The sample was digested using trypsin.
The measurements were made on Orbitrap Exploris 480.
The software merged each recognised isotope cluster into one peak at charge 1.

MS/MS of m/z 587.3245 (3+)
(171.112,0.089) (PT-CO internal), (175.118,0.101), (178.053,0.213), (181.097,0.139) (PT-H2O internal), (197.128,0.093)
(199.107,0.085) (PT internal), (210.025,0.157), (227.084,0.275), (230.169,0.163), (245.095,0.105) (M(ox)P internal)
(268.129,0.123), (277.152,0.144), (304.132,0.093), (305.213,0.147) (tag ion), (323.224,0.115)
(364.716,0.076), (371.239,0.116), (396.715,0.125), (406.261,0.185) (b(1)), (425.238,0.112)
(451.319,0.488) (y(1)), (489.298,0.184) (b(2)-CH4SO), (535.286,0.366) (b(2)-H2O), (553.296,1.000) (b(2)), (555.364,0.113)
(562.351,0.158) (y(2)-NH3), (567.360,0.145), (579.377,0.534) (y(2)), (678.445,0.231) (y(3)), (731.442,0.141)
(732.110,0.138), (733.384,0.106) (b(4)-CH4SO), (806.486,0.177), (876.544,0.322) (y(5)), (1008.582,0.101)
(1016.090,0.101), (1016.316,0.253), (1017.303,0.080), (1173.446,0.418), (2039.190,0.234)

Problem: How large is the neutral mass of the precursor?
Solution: It is 1758.952 Da, since (m/z − 1.00728) × 3 gives that value.

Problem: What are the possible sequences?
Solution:
1. (tmtpro)-TM(ox)PM(ox)SPTVQK(tmtpro) - 0.99

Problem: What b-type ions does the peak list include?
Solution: b1 and b2.